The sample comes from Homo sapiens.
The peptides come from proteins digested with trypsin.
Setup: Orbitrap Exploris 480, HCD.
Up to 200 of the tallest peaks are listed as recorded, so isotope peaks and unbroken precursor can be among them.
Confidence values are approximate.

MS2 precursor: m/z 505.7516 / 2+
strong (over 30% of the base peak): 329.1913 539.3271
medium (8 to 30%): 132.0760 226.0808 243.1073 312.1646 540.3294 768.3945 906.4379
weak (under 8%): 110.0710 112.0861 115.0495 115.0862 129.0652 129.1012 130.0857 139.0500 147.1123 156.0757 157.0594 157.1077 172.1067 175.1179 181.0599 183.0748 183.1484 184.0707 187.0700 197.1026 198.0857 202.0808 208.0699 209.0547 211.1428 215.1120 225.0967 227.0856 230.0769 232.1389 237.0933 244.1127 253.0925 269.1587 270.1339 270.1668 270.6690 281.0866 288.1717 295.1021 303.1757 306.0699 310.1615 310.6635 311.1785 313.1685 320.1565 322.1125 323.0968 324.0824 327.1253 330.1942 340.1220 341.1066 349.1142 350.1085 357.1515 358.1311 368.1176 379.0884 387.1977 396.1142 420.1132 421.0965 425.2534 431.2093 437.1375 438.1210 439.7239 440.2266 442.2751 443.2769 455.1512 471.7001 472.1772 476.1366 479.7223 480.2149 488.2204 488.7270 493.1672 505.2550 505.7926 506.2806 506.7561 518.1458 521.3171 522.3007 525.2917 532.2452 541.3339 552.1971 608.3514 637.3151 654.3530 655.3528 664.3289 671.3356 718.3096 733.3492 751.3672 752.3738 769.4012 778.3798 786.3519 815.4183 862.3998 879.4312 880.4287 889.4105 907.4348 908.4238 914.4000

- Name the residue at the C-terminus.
  Arginine (R)

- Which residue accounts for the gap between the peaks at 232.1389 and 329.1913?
  Difference 97.0524, in line with proline (P) (residue mass 97.0528).

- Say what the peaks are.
  175.1179 y1 +R, 232.1389 y2 +G, 329.1913 y3 +P, 442.2751 y4 +L, 539.3271 y5 +P, 270.1668 y5++, 654.3530 y6 +D, 768.3945 y7 +N, 243.1073 b2 +NQ, 357.1515 b3 +N, 472.1772 b4 +D, 157.1077 y1-H2O, 311.1785 y3-H2O, 312.1646 y3-NH3, 522.3007 y5-NH3, 751.3672 y7-NH3, 879.4312 y8-NH3, 439.7239 y8-H2O++, 225.0967 b2-H2O, 226.0808 b2-NH3, 340.1220 b3-NH3, 455.1512 b4-NH3, 552.1971 b5-NH3, 215.1120 a2, 183.1484 PL-CO internal, 202.0808 ND-CO internal, 211.1428 PL internal, 230.0769 ND internal, 327.1253 NDP internal, 358.1311 QND internal, 112.0861 R-NH3 immonium, 227.0856 b2-NH3 iso1, 244.1127 b2 iso1, 270.6690 y5++ iso1, 313.1685 y3-NH3 iso1, 330.1942 y3 iso1, 440.2266 y8-H2O++ iso1, 443.2769 y4 iso1, 540.3294 y5 iso1, 541.3339 y5 iso2, 655.3528 y6 iso1, 752.3738 y7-NH3 iso1, 769.4012 y7 iso1, 880.4287 y8-NH3 iso1

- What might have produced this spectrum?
  NQNDPLPGR
Estimated confidence: 99%

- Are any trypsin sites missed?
  No missed cleavages.

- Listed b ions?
  b2, b3 and b4.